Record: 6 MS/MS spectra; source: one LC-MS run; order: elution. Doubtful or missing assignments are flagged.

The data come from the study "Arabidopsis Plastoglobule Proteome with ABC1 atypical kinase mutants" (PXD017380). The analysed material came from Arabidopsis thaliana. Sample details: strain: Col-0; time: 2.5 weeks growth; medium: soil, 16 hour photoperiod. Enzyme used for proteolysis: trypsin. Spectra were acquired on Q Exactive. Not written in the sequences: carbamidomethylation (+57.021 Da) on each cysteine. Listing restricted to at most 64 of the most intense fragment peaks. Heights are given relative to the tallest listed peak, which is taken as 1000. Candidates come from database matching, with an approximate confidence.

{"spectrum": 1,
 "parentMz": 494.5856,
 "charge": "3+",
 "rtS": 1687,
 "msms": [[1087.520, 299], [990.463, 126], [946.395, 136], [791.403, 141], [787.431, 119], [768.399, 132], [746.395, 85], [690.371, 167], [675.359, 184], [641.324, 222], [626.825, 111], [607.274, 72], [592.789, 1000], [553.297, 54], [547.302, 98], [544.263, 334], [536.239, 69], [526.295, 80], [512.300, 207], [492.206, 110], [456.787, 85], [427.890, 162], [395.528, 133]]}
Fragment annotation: y5 = 675.359, y6 +A = 746.395, y8 +DE = 990.463, y9 +P = 1087.520, y9++ = 544.263, y10++ +P = 592.789, y10+++ = 395.528, int. PPPDE = 536.239, int. PPPDEA = 607.274
Putative peptide: LSPPPDEAYSLHR
Confidence: confident
Alternatives: -
Theoretical neutral mass: 1480.7310 Da

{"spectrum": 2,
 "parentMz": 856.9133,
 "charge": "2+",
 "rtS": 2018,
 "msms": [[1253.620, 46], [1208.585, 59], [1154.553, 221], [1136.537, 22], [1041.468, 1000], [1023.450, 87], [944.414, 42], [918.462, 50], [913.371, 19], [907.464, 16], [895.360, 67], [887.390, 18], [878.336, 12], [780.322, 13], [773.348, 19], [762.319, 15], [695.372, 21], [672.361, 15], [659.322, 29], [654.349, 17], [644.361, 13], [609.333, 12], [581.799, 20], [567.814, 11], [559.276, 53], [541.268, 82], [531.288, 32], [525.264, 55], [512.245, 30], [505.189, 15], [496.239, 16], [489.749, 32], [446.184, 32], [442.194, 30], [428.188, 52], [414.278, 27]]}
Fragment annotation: y4 = 512.245, y6 +NF = 773.348, y7 +N = 887.390, y8 +G = 944.414, y9 +P = 1041.468, y10 +I = 1154.553, y11 +V = 1253.620, b6 = 559.276, b7 +I = 672.361, y9-H2O = 1023.450, y10-H2O = 1136.537, b5-H2O = 442.194, b6-H2O = 541.268, b7-H2O = 654.349, a7 = 644.361
Putative peptide: LSDGSVIPGNNFSYDK
Confidence: probable
Alternatives: -
Theoretical neutral mass: 1711.8053 Da

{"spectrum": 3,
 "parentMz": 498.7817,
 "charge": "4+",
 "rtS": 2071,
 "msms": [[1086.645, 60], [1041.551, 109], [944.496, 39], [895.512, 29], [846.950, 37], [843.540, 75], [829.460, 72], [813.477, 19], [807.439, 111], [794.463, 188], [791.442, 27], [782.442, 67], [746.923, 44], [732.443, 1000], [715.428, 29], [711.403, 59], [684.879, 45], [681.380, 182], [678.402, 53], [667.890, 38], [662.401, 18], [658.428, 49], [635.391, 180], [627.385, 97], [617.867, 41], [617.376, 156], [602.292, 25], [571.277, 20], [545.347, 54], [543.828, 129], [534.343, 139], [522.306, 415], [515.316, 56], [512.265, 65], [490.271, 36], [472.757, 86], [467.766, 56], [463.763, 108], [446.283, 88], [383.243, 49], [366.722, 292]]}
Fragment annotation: y6 = 545.347, y7 +I = 658.428, y9 +GK = 843.540, y10++ +W = 515.316, y11 +G = 1086.645, y11++ = 543.828, y13++ +TF = 667.890, y14++ +S = 711.403, y15++ +A = 746.923, y16++ +A = 782.442, y17++ +E = 846.950
Putative peptide: VSIEAASTFGWGKIVGGKGK
Confidence: confident
Alternatives: -
Theoretical neutral mass: 1991.0840 Da

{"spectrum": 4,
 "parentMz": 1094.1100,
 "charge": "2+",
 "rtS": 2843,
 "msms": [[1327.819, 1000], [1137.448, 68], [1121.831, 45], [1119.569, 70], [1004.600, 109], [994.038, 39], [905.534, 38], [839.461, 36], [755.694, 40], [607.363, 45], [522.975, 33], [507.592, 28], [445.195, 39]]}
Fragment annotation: y5 = 607.363, y8 +NAI = 905.534, y9 +V = 1004.600, y12 +PLL = 1327.819, y18++ = 994.038, b4 = 445.195
Putative peptide: LSDELSSQPLLVNAISFVVR
Confidence: probable
Alternatives: -
Theoretical neutral mass: 2186.1947 Da

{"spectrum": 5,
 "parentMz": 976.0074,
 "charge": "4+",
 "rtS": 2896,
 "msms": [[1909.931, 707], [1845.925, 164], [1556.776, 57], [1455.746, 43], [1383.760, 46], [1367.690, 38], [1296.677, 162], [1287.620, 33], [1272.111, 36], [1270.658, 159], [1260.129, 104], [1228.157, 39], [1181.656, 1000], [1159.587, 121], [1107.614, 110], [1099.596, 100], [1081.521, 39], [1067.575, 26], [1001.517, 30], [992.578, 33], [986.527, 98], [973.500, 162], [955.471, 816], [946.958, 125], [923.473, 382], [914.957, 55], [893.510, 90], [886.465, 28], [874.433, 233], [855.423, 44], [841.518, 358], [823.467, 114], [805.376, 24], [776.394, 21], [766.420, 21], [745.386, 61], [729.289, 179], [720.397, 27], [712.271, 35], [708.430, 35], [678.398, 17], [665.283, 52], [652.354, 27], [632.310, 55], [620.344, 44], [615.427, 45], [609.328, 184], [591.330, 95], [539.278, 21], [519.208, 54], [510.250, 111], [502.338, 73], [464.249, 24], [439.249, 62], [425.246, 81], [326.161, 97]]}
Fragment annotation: y4 = 502.338, y5 +I = 615.427, y7 +PE = 841.518, y10 +PEN = 1181.656, y10++ = 591.330, y11 +D = 1296.677, y17 = 1909.931, y17++ = 955.471, b9 = 893.510, b10 +V = 992.578, b11 +D = 1107.614, b12 +Y = 1270.658, b13 +L = 1383.760, y9-NH3 = 1067.575, y14-NH3++ = 776.394, y17-CH4SO++ = 923.473, y17-NH3++ = 946.958, int. PSPVEV = 609.328
Putative peptide: GVQPLLDAVVDYLPSPVEVPPM[+15.9949]NGTDPENPEITIIR
Confidence: probable
Alternatives: -
Theoretical neutral mass: 3899.9867 Da

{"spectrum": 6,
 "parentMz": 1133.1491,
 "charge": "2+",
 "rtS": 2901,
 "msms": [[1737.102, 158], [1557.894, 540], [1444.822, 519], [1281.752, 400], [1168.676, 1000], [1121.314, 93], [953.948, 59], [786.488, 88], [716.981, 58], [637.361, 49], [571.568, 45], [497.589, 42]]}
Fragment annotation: y8 = 786.488, y12 = 1168.676, y13 +L = 1281.752, y14 +Y = 1444.822, y15 +L = 1557.894, int. PESPLL = 637.361
Putative peptide: APESPLLLYLPGIDGTGLGLIR
Confidence: possible
Alternatives: -